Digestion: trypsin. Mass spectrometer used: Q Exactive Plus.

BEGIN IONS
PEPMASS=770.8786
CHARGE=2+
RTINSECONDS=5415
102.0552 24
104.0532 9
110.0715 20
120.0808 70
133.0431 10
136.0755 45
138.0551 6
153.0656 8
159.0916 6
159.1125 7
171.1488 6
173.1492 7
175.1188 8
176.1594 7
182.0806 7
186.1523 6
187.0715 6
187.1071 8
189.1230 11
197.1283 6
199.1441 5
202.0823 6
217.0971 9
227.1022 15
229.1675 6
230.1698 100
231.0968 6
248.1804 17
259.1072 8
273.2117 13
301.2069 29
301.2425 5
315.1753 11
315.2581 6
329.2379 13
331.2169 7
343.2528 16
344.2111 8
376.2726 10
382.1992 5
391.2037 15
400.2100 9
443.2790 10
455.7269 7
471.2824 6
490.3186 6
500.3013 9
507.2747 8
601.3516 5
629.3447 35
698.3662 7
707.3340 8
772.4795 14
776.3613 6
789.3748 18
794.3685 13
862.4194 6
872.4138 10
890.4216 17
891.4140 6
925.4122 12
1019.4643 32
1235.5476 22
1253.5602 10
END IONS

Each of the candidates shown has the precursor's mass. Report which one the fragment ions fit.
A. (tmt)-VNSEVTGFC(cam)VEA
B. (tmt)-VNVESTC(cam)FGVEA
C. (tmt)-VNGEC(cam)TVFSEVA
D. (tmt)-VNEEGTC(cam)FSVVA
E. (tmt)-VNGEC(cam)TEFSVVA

Answer: E
Matched b and y ion counts: 2 for A, 2 for B, 7 for C, 5 for D and 9 for E.

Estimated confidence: almost certain, 99%
Explained peaks:
E immonium 102.0552
F immonium 120.0808
C(cam) immonium 133.0431
y2 189.1230
tag ion 230.1698
a1 301.2425
b1 329.2379
b2 443.2790
b3 500.3013
a4 601.3516
b4 629.3447
b5 789.3748
b6-H2O 872.4138
b6 890.4216
b7 1019.4643
b9-H2O 1235.5476
b9 1253.5602